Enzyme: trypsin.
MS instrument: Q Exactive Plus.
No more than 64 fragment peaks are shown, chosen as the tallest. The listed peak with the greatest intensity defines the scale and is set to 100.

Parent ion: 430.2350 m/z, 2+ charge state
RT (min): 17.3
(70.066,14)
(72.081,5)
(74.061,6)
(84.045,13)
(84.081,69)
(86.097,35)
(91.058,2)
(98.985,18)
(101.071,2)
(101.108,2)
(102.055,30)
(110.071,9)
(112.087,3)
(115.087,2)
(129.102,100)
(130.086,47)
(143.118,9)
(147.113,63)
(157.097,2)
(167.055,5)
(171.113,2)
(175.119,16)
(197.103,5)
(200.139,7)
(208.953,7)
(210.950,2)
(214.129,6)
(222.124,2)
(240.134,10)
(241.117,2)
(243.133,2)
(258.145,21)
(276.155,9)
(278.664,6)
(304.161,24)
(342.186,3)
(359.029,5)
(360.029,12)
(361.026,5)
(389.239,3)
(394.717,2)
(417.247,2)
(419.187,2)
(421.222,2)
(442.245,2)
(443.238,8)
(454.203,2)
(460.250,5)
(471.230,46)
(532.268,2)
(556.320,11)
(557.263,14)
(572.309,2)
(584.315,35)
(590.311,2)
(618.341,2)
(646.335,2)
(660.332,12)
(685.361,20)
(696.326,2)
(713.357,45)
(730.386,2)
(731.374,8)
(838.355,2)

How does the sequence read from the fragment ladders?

A precursor at m/z 430.2350 with charge 2+ means a neutral mass of 858.455 Da.

y series (read from the C-terminus; start 19.018, water plus a proton):
y1 147.113: +128.095 = K
y2 276.155: +129.042 = E
y3 389.239: +113.084 = L/I
y5 646.335: +257.096 = a mass that would fit C(+57.02) + P, or E + Q
Whole peptide (MH+) minus the last y ion: 213.13 = a mass that would fit G + R, or N + V

From a start of one proton (1.007), the b ions read from the N-terminal end:
b2 214.129: +213.122 = a mass that would fit G + R, or N + V
b3 342.186: +128.057 = Q
b4 471.230: +129.044 = E
b5 584.315: +113.085 = L/I
b6 713.357: +129.042 = E
From the last b ion up to MH+ less water: 128.10 = K

Result: [213.122]QELEK, incomplete where a mass is shown. Mass does not tell L from I, so L stands for either.

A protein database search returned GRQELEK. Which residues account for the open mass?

Gap 213.122 -> GR (213.123)
The whole peptide comes to 858.456 Da, against 858.455 measured.

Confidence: almost certain, 99%
Identified fragments: 84.045 immonium E-H2O, 84.081 immonium K-NH3, 86.097 immonium L/I, 101.071 immonium Q, 101.108 immonium K, 102.055 immonium E, 112.087 immonium R-NH3, 129.102 y1-H2O, 130.086 y1-NH3, 147.113 y1, 197.103 b2-NH3, 214.129 b2, 258.145 y2-H2O, 276.155 y2, 342.186 b3, 389.239 y3, 443.238 a4, 454.203 b4-NH3, 471.230 b4, 556.320 a5, 584.315 b5, 646.335 y5, 685.361 a6, 696.326 b6-NH3, 713.357 b6